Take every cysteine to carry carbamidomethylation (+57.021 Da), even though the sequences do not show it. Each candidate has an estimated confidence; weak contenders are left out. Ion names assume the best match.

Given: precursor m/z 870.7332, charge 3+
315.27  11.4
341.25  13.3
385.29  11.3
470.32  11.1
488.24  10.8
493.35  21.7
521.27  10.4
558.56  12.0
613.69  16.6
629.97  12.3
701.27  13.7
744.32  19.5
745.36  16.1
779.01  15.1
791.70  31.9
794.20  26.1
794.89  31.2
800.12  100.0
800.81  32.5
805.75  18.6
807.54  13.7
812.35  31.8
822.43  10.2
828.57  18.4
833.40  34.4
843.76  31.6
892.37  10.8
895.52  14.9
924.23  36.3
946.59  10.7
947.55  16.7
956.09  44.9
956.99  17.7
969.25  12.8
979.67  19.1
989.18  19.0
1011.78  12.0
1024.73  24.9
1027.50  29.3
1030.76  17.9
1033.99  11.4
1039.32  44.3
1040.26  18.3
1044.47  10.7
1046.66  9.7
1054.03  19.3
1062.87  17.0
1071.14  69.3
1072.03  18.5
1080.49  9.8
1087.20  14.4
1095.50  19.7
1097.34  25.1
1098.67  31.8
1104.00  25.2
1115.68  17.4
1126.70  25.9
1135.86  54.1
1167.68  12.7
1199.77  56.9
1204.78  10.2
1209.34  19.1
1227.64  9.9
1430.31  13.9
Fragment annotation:
y4 493.35
y6 744.32
y9 1115.68
y15++ 956.09
y17++ 1071.14
y18++ 1135.86
y19++ 1199.77
y19+++ 800.12
y20+++ 833.40
b3 341.25
b4 470.32
y3-H2O 315.27
Suggested sequence: IVKETEGM[Oxidation]NYWQGWKNHCEGK (0.90)
Precursor error: -0.5 ppm
Explained intensity: 32%
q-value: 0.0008
Observed mass: 2609.178 Da
Stretches of unproven order: T5-E6, G7-Q12, G13-K15, N16-H17, C18-K21

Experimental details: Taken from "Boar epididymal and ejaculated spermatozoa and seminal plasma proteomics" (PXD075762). Species of origin: Sus scrofa domesticus. Proteolysis was carried out with trypsin. Acquisition: CID on LTQ Orbitrap Velos. Expect fragment mass errors of up to 0.5 m/z.